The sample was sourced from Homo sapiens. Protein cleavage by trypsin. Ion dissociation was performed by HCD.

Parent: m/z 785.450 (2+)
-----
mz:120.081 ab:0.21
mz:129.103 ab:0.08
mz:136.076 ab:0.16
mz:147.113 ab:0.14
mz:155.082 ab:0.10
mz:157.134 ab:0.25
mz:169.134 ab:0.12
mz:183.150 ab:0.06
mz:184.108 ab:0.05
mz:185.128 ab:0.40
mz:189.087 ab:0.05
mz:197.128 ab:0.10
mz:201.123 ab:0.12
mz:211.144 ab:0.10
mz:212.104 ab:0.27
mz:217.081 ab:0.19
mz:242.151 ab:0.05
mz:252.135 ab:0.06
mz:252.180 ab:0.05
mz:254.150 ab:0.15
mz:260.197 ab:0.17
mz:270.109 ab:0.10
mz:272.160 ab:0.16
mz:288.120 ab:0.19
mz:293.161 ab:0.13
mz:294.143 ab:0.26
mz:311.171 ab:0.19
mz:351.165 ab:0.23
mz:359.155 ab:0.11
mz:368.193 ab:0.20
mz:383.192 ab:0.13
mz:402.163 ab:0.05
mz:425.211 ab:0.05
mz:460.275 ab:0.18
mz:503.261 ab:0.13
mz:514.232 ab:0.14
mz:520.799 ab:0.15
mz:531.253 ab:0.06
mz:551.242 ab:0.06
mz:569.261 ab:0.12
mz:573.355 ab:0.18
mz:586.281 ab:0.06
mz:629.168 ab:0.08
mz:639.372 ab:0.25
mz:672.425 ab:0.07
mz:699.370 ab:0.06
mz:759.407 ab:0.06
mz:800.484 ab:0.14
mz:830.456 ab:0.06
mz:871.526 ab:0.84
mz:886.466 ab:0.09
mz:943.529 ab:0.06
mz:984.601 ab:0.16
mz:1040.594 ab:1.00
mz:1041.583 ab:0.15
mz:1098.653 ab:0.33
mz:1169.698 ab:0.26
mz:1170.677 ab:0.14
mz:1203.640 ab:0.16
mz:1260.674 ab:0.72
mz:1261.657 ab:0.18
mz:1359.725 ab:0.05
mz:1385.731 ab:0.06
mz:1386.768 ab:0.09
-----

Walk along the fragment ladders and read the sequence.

A precursor at m/z 785.450 with charge 2+ means a neutral mass of 1568.885 Da.

Beginning at water plus a proton (19.018), read the y ions from the C-terminus:
y1 147.113: +128.095 = K
y2 260.197: +113.084 = L/I
y4 460.275: +200.078 = perhaps A + E (order unknown)
y5 573.355: +113.080 = L/I
y6 672.425: +99.070 = V
y7 800.484: +128.059 = Q
y8 871.526: +71.042 = A
y9 984.601: +113.075 = L/I
y10 1098.653: +114.052 = N
y11 1169.698: +71.045 = A
Step from the last y ion to MH+: 400.19 = an unresolved gap

For the b series, read from the N-terminus and start from a proton (1.007):
b2 185.128: +184.121 = perhaps A + L/I (order unknown)
b3 272.160: +87.032 = S
b(n) 586.281: +314.121 = perhaps Q + W (order unknown)
b(n) 699.370: +113.089 = L/I

Joining the ladders at b 272.160 and y 1169.698: 129.04 = possibly E

Reading, N- to C-terminus: [184.121]S[129.04]ANLAQVL[200.078]LK (unresolved stretches are given as masses). I and L are not distinguished.

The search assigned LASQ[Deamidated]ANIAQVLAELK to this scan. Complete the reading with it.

LA weighs 184.121, for the gap of 184.121.
Q[Deamidated] weighs 129.043, for the gap of 129.04.
AE weighs 200.080, for the gap of 200.078.
Calculated mass 1568.877 Da; observed 1568.885 Da.

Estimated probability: 0.98
Marked peaks:
y_1-H2O: 129.103
y_1: 147.113
a_2: 157.134
b_2: 185.128
b_3-H2O: 254.150
y_2: 260.197
int(ASQ[Deamidated]-H2O): 270.109
b_3: 272.160
int(ASQ[Deamidated]): 288.120
int(ASQ[Deamidated]A): 359.155
b_4-H2O: 383.192
int(SQ[Deamidated]AN): 402.163
y_4: 460.275
b_6-NH3: 569.261
y_5: 573.355
b_6: 586.281
y_6: 672.425
b_7: 699.370
y_7: 800.484
y_8: 871.526
y_9: 984.601
y_10: 1098.653
y_11: 1169.698